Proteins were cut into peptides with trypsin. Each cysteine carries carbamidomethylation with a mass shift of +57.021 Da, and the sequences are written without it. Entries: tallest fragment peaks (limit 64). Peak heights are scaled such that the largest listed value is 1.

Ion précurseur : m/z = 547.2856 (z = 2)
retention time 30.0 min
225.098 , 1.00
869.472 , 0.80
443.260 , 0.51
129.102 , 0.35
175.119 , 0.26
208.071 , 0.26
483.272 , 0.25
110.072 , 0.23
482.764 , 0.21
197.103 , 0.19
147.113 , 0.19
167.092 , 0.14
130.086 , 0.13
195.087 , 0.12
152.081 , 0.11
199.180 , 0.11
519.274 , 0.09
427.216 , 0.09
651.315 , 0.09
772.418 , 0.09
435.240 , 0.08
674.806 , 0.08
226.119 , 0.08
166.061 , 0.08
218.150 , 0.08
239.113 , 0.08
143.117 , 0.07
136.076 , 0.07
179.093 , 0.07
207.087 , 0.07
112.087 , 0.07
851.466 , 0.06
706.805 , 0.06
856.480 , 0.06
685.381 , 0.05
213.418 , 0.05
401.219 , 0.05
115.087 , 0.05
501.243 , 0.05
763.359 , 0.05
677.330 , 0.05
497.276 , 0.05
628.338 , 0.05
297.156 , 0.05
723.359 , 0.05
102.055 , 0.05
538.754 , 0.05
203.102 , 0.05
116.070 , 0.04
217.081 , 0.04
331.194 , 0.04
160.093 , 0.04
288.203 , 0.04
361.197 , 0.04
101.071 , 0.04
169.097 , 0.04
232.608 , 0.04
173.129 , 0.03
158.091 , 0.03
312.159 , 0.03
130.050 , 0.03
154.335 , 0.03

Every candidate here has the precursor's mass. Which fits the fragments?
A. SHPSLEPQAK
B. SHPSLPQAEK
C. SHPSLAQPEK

SHPSLEPQAK, option A. Looking at matched b and y ions, we get 9 for A, 6 for B and 7 for C.

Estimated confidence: 99%
Matched peaks: 147.113 = y1+, 218.150 = y2+, 443.260 = y4+, 685.381 = y6+, 772.418 = y7+, 869.472 = y8+, 435.240 = y8++, 225.098 = b2+, 651.315 = b6+, 129.102 = y1-H2O+, 130.086 = y1-NH3+, 851.466 = y8-H2O+, 207.087 = b2-H2O+, 197.103 = a2+, 226.119 = int. PQ, 297.156 = int. PQA, 427.216 = int. PSLE, 101.071 = imm Q, 102.055 = imm E, 110.072 = imm H